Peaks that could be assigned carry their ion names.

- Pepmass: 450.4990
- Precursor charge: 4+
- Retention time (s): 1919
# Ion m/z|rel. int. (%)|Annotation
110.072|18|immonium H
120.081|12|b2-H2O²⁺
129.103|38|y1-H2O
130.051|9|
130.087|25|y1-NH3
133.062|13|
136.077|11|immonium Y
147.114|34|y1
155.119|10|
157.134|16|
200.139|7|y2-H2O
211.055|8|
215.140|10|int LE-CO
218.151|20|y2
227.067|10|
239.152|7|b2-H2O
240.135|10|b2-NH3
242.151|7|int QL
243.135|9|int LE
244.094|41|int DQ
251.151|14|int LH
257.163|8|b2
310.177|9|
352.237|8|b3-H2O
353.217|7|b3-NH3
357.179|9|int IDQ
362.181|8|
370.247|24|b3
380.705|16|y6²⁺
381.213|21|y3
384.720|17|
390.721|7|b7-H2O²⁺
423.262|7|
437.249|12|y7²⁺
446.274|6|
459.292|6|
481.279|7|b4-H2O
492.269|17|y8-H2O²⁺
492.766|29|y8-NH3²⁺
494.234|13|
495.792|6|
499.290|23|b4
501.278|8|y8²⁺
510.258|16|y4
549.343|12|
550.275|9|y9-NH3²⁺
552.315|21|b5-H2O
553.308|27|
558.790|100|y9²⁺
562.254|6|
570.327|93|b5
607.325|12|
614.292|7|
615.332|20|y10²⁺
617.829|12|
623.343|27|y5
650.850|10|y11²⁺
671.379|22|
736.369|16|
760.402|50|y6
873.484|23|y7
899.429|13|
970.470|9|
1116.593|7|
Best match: KQLEAIDQLHLEYAK
Probability correct: 0.99
Calculated mass: 1797.9625 Da
Matched intensity: 75%
Backbone bonds with an ion: 13 of 14
Species: Homo sapiens
Precursor neutral mass: 1797.967 Da

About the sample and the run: Sample origin: Homo sapiens. The spectra were recorded with HCD fragmentation.